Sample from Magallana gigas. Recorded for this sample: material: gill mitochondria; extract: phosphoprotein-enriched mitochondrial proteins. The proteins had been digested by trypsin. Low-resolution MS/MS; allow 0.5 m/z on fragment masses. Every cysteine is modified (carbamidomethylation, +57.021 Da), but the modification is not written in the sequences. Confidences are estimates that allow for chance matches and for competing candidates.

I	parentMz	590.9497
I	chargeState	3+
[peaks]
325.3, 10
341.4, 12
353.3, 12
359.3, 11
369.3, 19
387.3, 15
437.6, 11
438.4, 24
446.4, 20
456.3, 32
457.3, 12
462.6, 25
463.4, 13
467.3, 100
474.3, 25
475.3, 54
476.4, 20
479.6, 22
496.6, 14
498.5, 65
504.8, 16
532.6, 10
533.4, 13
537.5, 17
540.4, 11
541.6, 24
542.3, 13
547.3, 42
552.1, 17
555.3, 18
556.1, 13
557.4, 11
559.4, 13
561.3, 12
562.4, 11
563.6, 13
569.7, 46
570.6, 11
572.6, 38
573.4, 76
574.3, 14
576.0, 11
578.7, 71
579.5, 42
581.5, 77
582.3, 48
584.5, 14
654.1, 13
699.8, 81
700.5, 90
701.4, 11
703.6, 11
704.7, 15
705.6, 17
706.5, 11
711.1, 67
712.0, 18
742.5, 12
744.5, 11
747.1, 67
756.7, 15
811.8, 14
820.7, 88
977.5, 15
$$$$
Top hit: HAESAPINATENEKM[Oxidation]L, 70%; else another sequence or form, 30%
Neutral mass: 1769.827 Da
Labelled peaks: 533.4 [y9^2], 446.4 [b9^2], 561.3 [b11^2], 747.1 [b14^2], 498.5 [b14^3], 820.7 [b15^2], 547.3 [b15^3]